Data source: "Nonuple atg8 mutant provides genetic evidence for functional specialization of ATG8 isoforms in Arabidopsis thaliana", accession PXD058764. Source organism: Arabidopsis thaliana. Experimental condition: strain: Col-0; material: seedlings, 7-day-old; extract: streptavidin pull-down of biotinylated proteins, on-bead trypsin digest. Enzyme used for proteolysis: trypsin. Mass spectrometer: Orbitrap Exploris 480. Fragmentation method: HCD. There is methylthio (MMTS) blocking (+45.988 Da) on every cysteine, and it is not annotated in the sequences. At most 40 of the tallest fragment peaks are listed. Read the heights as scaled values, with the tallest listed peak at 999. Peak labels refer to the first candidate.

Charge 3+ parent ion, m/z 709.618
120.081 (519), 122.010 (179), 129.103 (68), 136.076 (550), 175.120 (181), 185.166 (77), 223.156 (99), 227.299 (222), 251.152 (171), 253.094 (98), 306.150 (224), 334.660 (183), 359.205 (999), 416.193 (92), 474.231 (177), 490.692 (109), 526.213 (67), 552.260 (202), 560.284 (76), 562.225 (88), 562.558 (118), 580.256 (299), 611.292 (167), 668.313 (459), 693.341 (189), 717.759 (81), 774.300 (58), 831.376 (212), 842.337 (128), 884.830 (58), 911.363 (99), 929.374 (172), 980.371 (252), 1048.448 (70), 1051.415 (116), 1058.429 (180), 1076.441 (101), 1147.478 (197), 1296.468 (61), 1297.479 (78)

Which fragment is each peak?
175.120 y1 +R; 359.205 y3 +PS; 474.231 y4 +D; 611.292 y5 +H; 306.150 y5 2+; 668.313 y6 +G; 334.660 y6 2+; 831.376 y7 +Y; 416.193 y7 2+; 980.371 y8 +C; 490.692 y8 2+; 1051.415 y9 +A; 526.213 y9 2+; 717.759 y12 2+ +CSF; 774.300 y13 2+ +L; 580.256 b5; 693.341 b6 +L; 842.337 b7 +C; 929.374 b8 +S; 1076.441 b9 +F; 1147.478 b10 +A; 1296.468 b11 +C; 884.830 b15 2+; 911.363 b8-H2O; 1058.429 b9-H2O; 552.260 a5; 1048.448 a9; 223.156 int(LH-CO); 251.152 int(LH); 253.094 int(HD); 120.081 immonium F; 136.076 immonium Y; 1297.479 b11 13C

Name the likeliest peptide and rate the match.
(pyro)-QMSLHLCSFACYGHDPSR, 0.99

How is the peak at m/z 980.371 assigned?
The ion at m/z 980.371 is y8, corresponding to the last 8 residues (CYGHDPSR), charge 1+.

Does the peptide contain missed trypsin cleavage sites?
The peptide contains none.